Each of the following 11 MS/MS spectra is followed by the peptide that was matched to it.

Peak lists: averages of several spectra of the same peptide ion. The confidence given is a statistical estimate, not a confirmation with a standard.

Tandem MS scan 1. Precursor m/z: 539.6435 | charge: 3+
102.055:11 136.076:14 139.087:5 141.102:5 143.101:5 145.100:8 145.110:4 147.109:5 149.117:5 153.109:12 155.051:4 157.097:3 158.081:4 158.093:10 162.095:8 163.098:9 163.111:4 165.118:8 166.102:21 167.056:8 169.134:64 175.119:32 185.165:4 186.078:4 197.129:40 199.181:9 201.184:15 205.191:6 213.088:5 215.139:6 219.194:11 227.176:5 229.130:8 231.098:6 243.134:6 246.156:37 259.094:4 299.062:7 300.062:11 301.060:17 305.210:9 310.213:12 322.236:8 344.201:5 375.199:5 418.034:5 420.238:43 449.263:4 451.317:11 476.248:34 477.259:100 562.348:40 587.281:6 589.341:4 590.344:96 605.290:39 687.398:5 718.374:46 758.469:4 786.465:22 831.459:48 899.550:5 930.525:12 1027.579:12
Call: (itraq8)-DGIPVLLETEAR
ID confidence: near certain, 99%
Alternative assignments: n/a
Molecular formula: C64[13C]7H121N18[15N]O23
Monoisotopic mass: 1615.9088 Da
Intensity explained: 76%
Protein match: UPF0434 protein YcaR (ycaR, P0AAZ7)
Species: Escherichia coli
Labelled peaks: 175.119 -> y1, 246.156 -> y2, 375.199 -> y3, 476.248 -> y4, 605.290 -> y5, 718.374 -> y6, 831.459 -> y7, 930.525 -> y8, 1027.579 -> y9, 420.238 -> b1, 477.259 -> b2, 590.344 -> b3, 687.398 -> b4, 786.465 -> b5, 899.550 -> b6, 158.093 -> y1-NH3, 229.130 -> y2-NH3, 587.281 -> y5-H2O, 449.263 -> a2, 562.348 -> a3, 758.469 -> a5, 169.134 -> int PV-CO, 197.129 -> int PV, 199.181 -> int LL-CO, 213.088 -> int ET-H2O, 215.139 -> int LE-CO, 227.176 -> int LL, 231.098 -> int ET, 243.134 -> int LE, 310.213 -> int IPV, 102.055 -> Imm-E, 305.210 -> whole tag

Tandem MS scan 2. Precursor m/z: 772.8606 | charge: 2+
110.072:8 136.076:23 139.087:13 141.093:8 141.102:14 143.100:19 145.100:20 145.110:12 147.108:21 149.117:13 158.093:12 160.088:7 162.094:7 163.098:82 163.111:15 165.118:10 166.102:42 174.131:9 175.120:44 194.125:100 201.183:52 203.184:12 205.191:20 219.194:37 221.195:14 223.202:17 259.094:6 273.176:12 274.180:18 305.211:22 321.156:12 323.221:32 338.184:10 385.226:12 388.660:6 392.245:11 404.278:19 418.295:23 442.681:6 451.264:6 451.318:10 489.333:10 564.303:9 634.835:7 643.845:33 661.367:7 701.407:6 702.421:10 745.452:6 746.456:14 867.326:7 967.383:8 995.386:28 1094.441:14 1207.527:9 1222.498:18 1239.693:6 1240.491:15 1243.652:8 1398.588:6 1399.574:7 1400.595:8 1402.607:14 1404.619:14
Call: (itraq8)-C(pyrocam)DSC(cam)GQVLYR
ID confidence: near certain, 99%
Alternative assignments: n/a
Monoisotopic mass: 1543.7066 Da
Intensity explained: 18%
Protein match: Acetyl-coenzyme A carboxylase carboxyl transferase subunit beta (accD, P0A9Q5)
Species: Escherichia coli
Labelled peaks: 175.120 -> y1, 338.184 -> y2, 451.264 -> y3, 867.326 -> b5, 995.386 -> b6, 1094.441 -> b7, 1207.527 -> b8, 158.093 -> y1-NH3, 321.156 -> y2-NH3, 661.367 -> y5-NH3, 967.383 -> a6, 136.076 -> Imm-Y, 305.211 -> whole tag

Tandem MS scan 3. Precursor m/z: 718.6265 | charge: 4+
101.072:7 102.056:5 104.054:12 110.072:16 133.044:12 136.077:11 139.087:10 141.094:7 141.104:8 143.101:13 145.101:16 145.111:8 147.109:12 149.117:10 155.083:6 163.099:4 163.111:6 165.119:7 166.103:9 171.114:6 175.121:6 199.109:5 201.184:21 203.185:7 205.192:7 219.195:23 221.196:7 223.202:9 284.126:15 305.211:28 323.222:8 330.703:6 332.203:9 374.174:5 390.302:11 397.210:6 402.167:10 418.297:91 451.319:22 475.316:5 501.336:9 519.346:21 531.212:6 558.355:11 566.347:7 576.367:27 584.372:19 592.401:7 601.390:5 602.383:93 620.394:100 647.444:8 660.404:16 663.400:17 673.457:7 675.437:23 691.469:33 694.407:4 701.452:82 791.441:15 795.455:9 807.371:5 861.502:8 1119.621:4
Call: (itraq8)-IGQGMLSGAC(cam)PGEIFTSPTPDK(itraq8)
ID confidence: very likely, 90%
Alternative assignments: n/a
Molecular formula: C111[13C]14H203N31[15N]2O39S2
Monoisotopic mass: 2870.4768 Da
Intensity explained: 28%
Protein match: PEP-dependent dihydroxyacetone kinase, dihydroxyacetone-binding subunit DhaK (dhaK, P76015)
Species: Escherichia coli
Labelled peaks: 451.319 -> y1, 566.347 -> y2, 663.400 -> y3, 332.203 -> y3++, 861.502 -> y5, 418.297 -> b1, 475.316 -> b2, 660.404 -> b4, 791.441 -> b5, 1119.621 -> b9, 390.302 -> a1, 284.126 -> int PGE, 397.210 -> int PGEI, 101.072 -> Imm-Q, 102.056 -> Imm-E, 104.054 -> Imm-M, 133.044 -> Imm-C(cam), 305.211 -> whole tag

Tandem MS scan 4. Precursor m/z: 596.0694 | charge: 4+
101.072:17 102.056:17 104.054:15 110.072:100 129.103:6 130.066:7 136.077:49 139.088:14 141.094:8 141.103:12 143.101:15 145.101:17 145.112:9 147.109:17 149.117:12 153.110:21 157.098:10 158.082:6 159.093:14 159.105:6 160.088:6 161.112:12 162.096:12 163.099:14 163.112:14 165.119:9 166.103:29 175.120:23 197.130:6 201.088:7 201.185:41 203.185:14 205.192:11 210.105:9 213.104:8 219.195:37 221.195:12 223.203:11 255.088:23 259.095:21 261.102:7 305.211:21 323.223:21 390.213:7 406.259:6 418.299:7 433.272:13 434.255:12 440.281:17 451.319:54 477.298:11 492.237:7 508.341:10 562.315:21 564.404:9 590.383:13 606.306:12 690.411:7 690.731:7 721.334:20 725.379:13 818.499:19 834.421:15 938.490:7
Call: (itraq8)-EQYLAELAQHEQEGK(itraq8)
ID confidence: very likely, 90%
Alternative assignments: n/a
Molecular formula: C90[13C]14H165N27[15N]2O34
Monoisotopic mass: 2380.2484 Da
Intensity explained: 31%
Protein match: Uncharacterized protein YeaO (yeaO, P76243)
Species: Escherichia coli
Labelled peaks: 451.319 -> y1, 508.341 -> y2, 434.255 -> b1, 562.315 -> b2, 725.379 -> b3, 406.259 -> a1, 101.072 -> Imm-Q, 102.056 -> Imm-E, 110.072 -> Imm-H, 136.077 -> Imm-Y, 305.211 -> whole tag

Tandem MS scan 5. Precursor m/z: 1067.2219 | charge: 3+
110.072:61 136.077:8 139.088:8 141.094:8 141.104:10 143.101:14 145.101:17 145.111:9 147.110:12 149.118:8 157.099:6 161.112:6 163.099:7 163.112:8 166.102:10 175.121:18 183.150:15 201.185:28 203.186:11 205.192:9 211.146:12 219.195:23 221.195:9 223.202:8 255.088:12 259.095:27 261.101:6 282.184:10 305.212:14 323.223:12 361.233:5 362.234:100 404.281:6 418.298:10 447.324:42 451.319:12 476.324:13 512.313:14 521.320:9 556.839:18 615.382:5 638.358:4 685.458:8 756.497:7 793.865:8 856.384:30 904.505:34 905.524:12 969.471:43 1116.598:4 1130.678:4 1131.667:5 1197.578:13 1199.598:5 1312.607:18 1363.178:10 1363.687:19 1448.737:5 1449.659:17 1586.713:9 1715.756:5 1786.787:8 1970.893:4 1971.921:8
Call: (itraq8)-GIPIATTTAVALAEHHDLDLPYC(cam)FNR
ID confidence: near certain, 99%
Alternative assignments: n/a
Molecular formula: C136[13C]7H223N38[15N]O42S
Monoisotopic mass: 3198.6439 Da
Intensity explained: 54%
Protein match: Orotate phosphoribosyltransferase (pyrE, P0A7E3)
Species: Escherichia coli
Labelled peaks: 175.121 -> y1, 856.384 -> y6, 969.471 -> y7, 1197.578 -> y9, 1312.607 -> y10, 1449.659 -> y11, 1586.713 -> y12, 793.865 -> y12++, 1715.756 -> y13, 1786.787 -> y14, 1970.893 -> y16, 1363.178 -> y24++, 362.234 -> b1, 685.458 -> b4, 756.497 -> b5, 1130.678 -> b9, 447.324 -> a2, 183.150 -> int IP-CO, 211.146 -> int IP, 282.184 -> int PIA, 110.072 -> Imm-H, 136.077 -> Imm-Y, 305.212 -> whole tag, 1131.667 -> b9 isotope, 1363.687 -> y24++ isotope, 1971.921 -> y16 isotope

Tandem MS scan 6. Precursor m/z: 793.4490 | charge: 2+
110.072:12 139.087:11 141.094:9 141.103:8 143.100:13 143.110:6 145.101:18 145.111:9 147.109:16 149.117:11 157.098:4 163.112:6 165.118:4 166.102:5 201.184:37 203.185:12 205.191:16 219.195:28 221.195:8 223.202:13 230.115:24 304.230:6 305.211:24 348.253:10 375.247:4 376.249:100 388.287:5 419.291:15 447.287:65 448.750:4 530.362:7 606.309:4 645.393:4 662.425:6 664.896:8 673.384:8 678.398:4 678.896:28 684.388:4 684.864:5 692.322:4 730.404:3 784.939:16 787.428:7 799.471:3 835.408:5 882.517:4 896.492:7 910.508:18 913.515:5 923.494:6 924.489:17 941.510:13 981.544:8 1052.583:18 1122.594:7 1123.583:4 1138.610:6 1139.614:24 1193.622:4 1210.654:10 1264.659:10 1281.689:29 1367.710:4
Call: (itraq8)-AAPEGGHK(itraq8)PN
ID confidence: near certain, 99%
Alternative assignments: n/a
Molecular formula: C55[13C]14H112N20[15N]2O20
Monoisotopic mass: 1584.8834 Da
Intensity explained: 53%
Protein match: Multidrug resistance protein MdtF (mdtF, P37637)
Species: Escherichia coli
Labelled peaks: 230.115 -> y2, 662.425 -> y3, 799.471 -> y4, 913.515 -> y6, 1139.614 -> y8, 1210.654 -> y9, 376.249 -> b1, 447.287 -> b2, 673.384 -> b4, 730.404 -> b5, 787.428 -> b6, 924.489 -> b7, 678.896 -> b8++, 645.393 -> y3-NH3, 896.492 -> y6-NH3, 448.750 -> y6-NH3++, 1122.594 -> y8-NH3, 1193.622 -> y9-NH3, 348.253 -> a1, 419.291 -> a2, 784.939 -> parent-NH3++, 530.362 -> int K(itraq8)P, 910.508 -> int PEGGHK(itraq8), 110.072 -> Imm-H, 305.211 -> whole tag, 1123.583 -> y8-NH3 isotope

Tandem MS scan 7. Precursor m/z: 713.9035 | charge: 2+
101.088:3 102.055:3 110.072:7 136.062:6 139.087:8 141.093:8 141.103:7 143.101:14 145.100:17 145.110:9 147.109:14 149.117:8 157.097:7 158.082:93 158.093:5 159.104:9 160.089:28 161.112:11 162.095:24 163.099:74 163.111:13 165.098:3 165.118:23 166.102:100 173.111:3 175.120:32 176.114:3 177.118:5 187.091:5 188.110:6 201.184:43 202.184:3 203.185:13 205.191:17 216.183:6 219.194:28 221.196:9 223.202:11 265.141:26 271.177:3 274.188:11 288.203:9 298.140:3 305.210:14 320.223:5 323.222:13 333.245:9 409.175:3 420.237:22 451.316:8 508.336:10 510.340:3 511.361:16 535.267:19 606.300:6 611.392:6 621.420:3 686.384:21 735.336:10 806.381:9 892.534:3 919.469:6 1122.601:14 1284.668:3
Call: (itraq8)-DDAEALGK(itraq8)
ID confidence: very likely, 90%
Alternative assignments: n/a
Molecular formula: C47[13C]14H103N15[15N]2O21
Monoisotopic mass: 1425.7925 Da
Intensity explained: 12%
Protein match: Formate dehydrogenase-O major subunit (fdoG, P32176)
Species: Escherichia coli
Labelled peaks: 451.316 -> y1, 508.336 -> y2, 621.420 -> y3, 892.534 -> y6, 420.237 -> b1, 535.267 -> b2, 606.300 -> b3, 735.336 -> b4, 806.381 -> b5, 919.469 -> b6, 102.055 -> Imm-E, 305.210 -> whole tag

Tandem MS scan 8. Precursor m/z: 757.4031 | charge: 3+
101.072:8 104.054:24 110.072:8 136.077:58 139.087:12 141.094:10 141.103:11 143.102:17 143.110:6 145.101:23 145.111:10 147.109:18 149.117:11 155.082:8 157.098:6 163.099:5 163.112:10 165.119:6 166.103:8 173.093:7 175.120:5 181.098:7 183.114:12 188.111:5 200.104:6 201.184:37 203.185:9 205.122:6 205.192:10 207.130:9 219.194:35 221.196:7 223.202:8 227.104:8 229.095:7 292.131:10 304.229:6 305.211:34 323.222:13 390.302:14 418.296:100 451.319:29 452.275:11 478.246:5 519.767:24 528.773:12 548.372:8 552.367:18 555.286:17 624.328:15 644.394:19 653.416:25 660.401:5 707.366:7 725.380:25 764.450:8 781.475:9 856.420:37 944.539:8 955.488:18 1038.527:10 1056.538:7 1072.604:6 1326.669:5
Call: (itraq8)-FGDTMVTAAGAYQTTK(itraq8)
ID confidence: near certain, 99%
Alternative assignments: n/a
Molecular formula: C86[13C]14H160N24[15N]2O31S
Monoisotopic mass: 2269.1874 Da
Intensity explained: 39%
Labelled peaks: 451.319 -> y1, 552.367 -> y2, 653.416 -> y3, 781.475 -> y4, 944.539 -> y5, 1072.604 -> y7, 624.328 -> b3, 725.380 -> b4, 856.420 -> b5, 955.488 -> b6, 1056.538 -> b7, 1326.669 -> b11, 764.450 -> y4-NH3, 707.366 -> b4-H2O, 1038.527 -> b7-H2O, 200.104 -> int AAG, 292.131 -> int GAY, 101.072 -> Imm-Q, 104.054 -> Imm-M, 136.077 -> Imm-Y, 305.211 -> whole tag

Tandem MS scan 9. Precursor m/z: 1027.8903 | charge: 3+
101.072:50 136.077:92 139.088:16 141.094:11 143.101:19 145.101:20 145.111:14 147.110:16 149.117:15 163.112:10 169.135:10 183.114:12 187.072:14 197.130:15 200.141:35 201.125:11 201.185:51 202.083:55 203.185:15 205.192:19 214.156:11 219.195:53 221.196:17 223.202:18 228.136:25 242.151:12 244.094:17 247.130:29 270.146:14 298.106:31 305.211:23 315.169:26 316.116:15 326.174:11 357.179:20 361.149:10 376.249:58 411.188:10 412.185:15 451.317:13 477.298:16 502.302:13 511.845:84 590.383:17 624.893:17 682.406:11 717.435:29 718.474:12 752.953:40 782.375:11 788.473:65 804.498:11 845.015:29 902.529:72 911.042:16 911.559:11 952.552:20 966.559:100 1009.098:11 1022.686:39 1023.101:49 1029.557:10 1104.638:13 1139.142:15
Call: (itraq8)-ATLK(itraq8)PEGQAALDQLYSQLSN(deam)LDP
ID confidence: near certain, 99%
Alternative assignments: n/a
Molecular formula: C122[13C]14H221N33[15N]2O45
Monoisotopic mass: 3080.6491 Da
Intensity explained: 57%
Protein match: Outer membrane protein A (ompA, P0A910)
Species: Escherichia coli
Labelled peaks: 376.249 -> b1, 477.298 -> b2, 590.383 -> b3, 1022.686 -> b4, 511.845 -> b4++, 624.893 -> b6++, 717.435 -> b8++, 752.953 -> b9++, 788.473 -> b10++, 845.015 -> b11++, 902.529 -> b12++, 966.559 -> b13++, 1023.101 -> b14++, 1104.638 -> b15++, 326.174 -> y3-H2O, 1139.142 -> b16-H2O++, 183.114 -> int LS-H2O, 187.072 -> int EG, 201.125 -> int LS, 214.156 -> int QL-CO, 242.151 -> int QL, 244.094 -> int DQ, 357.179 -> int LDQ, 412.185 -> int PEGQ, 101.072 -> Imm-Q, 136.077 -> Imm-Y, 305.211 -> whole tag

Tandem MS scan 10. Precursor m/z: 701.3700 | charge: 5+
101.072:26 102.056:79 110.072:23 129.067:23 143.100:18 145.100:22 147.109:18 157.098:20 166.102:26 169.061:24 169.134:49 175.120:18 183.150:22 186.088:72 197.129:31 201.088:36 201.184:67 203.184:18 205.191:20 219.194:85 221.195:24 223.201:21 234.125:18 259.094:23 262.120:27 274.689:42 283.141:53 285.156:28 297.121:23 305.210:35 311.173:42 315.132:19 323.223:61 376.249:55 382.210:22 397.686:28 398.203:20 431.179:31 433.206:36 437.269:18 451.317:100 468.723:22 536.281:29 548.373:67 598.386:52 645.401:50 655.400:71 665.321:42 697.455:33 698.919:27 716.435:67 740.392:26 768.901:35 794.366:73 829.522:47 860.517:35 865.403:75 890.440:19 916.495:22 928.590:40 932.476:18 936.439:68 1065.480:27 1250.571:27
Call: (itraq8)-AC(cam)EEAAEGQVVSPVNFNSPGQVVIAGHK(itraq8)
ID confidence: near certain, 99%
Alternative assignments: n/a
Molecular formula: C138[13C]14H244N42[15N]2O48S
Monoisotopic mass: 3501.8136 Da
Intensity explained: 50%
Protein match: Malonyl CoA-acyl carrier protein transacylase (fabD, P0AAI9)
Species: Escherichia coli
Labelled peaks: 451.317 -> y1, 645.401 -> y3, 716.435 -> y4, 829.522 -> y5, 928.590 -> y6, 655.400 -> y10++, 437.269 -> y10+++, 698.919 -> y11++, 376.249 -> b1, 536.281 -> b2, 665.321 -> b3, 794.366 -> b4, 865.403 -> b5, 936.439 -> b6, 1065.480 -> b7, 1250.571 -> b9, 283.141 -> int PGQ, 285.156 -> int GQV, 297.121 -> int EGQ-H2O, 311.173 -> int PVN, 315.132 -> int EGQ, 382.210 -> int PGQV, 398.203 -> int SPVN, 101.072 -> Imm-Q, 102.056 -> Imm-E, 110.072 -> Imm-H, 305.210 -> whole tag

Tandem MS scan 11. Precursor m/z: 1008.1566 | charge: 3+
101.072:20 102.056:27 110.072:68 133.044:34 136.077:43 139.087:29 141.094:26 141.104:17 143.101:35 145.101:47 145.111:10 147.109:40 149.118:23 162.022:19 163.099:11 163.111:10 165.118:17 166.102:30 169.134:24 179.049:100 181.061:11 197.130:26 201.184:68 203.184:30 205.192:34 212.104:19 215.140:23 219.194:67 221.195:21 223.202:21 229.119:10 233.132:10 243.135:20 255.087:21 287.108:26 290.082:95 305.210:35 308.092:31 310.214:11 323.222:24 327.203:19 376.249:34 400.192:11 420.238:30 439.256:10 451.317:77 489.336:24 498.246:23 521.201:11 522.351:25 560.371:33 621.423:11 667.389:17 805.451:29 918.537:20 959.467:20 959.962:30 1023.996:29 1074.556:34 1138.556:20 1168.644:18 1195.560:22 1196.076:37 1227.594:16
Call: (itraq8)-ALAMGGIFGGEHSGVNDETQNVLLEC(cam)
ID confidence: very likely, 90%
Alternative assignments: n/a
Molecular formula: C121[13C]7H204N35[15N]O44S2
Monoisotopic mass: 3021.4479 Da
Intensity explained: 40%
Protein match: Phenylalanine--tRNA ligase beta subunit (pheT, P07395)
Species: Escherichia coli
Labelled peaks: 179.049 -> y1, 308.092 -> y2, 376.249 -> b1, 489.336 -> b2, 560.371 -> b3, 805.451 -> b6, 918.537 -> b7, 959.467 -> b17++, 1023.996 -> b18++, 1138.556 -> b20++, 1195.560 -> b21++, 290.082 -> y2-H2O, 327.203 -> int NVL, 101.072 -> Imm-Q, 102.056 -> Imm-E, 110.072 -> Imm-H, 133.044 -> Imm-C(cam), 305.210 -> whole tag, 959.962 -> b17++ isotope, 1196.076 -> b21++ isotope

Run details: Sample origin: Escherichia coli. Fragmentation | HCD.